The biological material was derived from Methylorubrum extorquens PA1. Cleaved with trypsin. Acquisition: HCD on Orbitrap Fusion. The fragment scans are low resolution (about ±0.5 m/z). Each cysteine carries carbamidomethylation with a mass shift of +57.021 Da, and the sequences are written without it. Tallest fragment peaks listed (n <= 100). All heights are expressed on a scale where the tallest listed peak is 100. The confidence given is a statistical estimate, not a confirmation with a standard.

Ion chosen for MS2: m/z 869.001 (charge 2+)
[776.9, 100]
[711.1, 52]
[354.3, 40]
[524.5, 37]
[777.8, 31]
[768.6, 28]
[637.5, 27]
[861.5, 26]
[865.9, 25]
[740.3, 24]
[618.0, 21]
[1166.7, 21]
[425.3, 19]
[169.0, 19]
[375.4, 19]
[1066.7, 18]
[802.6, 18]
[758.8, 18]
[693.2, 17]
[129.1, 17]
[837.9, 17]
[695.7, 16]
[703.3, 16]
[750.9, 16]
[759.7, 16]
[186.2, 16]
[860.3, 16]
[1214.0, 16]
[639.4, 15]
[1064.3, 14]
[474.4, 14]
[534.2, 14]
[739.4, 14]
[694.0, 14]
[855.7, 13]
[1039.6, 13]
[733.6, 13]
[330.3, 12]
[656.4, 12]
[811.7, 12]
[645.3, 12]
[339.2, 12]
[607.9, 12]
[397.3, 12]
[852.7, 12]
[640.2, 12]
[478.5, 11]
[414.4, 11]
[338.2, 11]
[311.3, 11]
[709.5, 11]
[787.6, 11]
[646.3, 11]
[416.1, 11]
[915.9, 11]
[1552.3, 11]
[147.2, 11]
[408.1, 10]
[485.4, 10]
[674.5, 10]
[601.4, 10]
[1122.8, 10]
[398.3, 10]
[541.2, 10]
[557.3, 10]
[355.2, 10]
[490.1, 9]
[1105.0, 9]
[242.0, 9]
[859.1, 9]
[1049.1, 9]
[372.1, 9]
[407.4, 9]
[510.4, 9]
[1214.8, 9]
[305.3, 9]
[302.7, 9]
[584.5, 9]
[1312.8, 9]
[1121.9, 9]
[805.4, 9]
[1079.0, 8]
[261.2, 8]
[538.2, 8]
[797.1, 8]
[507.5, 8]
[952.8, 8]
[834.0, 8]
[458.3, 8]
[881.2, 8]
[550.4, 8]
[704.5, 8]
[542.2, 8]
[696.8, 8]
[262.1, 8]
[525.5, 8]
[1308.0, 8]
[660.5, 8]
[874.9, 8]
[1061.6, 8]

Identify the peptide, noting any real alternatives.
ANPAAVNALLKDKLGIE - 99%

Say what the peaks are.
{"b(2)-NH3": 169.0, "b(2)": 186.2, "y(2)": 261.2, "b(4)": 354.3, "b(4) 13C": 355.2, "a(5)": 397.3, "b(5)-H2O": 407.4, "b(5)": 425.3, "b(6)": 524.5, "b(6) 13C": 525.5, "y(10)²⁺": 550.4, "y(6)-H2O": 656.4, "y(6)": 674.5, "b(8)": 709.5, "y(15)²⁺": 776.9, "y(7)": 802.6, "b(9)-NH3": 805.4, "precursor-H2O²⁺": 860.3, "y(11)": 1214.0, "y(11) 13C": 1214.8, "y(12)": 1312.8}

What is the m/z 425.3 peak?
For m/z 425.3, the assignment is b(5): the first 5 residues (ANPAA), charge 1+.

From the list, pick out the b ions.
b2, b4, b5, b6 and b8.

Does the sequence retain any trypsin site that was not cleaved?
The number of missed sites is 2: after K11 and K13.

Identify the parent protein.
Aspartyl/glutamyl-tRNA(Asn/Gln) amidotransferase subunit B (gatB, A9VWZ8), residues 474 to 490.